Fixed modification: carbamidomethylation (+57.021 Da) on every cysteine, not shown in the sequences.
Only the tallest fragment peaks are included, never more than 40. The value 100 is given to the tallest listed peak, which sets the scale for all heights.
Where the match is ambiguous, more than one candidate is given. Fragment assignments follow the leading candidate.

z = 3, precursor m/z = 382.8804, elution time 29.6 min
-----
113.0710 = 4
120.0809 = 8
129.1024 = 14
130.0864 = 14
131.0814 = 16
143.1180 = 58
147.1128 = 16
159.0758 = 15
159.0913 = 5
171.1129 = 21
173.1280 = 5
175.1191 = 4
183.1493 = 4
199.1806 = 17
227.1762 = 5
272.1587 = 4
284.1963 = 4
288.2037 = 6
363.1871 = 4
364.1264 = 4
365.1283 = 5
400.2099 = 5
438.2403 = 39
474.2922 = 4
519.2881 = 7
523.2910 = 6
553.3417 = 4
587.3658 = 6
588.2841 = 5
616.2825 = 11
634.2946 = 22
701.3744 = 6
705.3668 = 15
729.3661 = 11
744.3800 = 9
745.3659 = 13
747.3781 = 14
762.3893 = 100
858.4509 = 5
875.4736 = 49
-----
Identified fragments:
* 147.1128 = y1
* 363.1871 = y3
* 519.2881 = y4
* 705.3668 = y5
* 762.3893 = y6
* 875.4736 = y7
* 438.2403 = y7++
* 523.2910 = y9++
* 159.0758 = b2
* 272.1587 = b3
* 129.1024 = y1-H2O
* 130.0864 = y1-NH3
* 744.3800 = y6-H2O
* 745.3659 = y6-NH3
* 858.4509 = y7-NH3
* 131.0814 = a2
* 143.1180 = internal GI-CO
* 171.1129 = internal GI
* 199.1806 = internal IL-CO
* 227.1762 = internal IL
* 284.1963 = internal GIL
* 400.2099 = internal GWR
* 159.0913 = imm. W
First choice: TGILGWRSEK (confidence 99%)
PTMs: none
Calculated monoisotopic mass: 1145.6193 Da
Precursor neutral mass: 1145.619 Da
Order not shown by the fragments: S8-E9

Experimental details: The sample: run type: standard. These are HCD spectra. Origin: chemical peptide synthesis.